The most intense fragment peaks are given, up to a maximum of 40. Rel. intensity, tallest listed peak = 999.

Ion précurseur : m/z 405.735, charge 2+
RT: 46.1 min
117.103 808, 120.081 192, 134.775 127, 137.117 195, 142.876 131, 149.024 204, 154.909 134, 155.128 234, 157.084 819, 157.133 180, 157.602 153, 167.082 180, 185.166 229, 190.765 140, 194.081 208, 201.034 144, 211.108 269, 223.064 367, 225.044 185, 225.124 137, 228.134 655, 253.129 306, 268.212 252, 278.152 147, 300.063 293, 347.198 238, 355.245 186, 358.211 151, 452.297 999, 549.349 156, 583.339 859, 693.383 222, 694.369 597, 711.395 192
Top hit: VQMPSLK(+8) - 99%
PTMs: a heavy SILAC label on K7
Elemental formula: C29[13C]6H63N7[15N]2O10S
Monoisotopic mass: 809.4561 Da
Share of listed intensity explained: 48%
Bonds covered: 6 of 6
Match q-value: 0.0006
Measured neutral mass: 809.455 Da
Order not shown by the fragments: none
What each peak is: 452.30 y4, 583.34 y5, 228.13 b2, 694.37 y6-17, 211.11 b2-17, 268.21 y2, 347.20 y6-18(2+), 155.13 y1, 693.38 y6-18, 137.12 y1-18, 711.40 y6, 355.25 y3

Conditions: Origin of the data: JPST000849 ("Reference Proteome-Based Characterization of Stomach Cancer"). Sample from Homo sapiens. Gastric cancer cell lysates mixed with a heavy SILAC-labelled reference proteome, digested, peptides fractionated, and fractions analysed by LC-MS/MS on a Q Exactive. The sample: strain: SNU-5; material: cells; health: stomach cancer; fraction: fraction 7. The protease used was trypsin. Fragmentation: HCD; instrument: Q Exactive.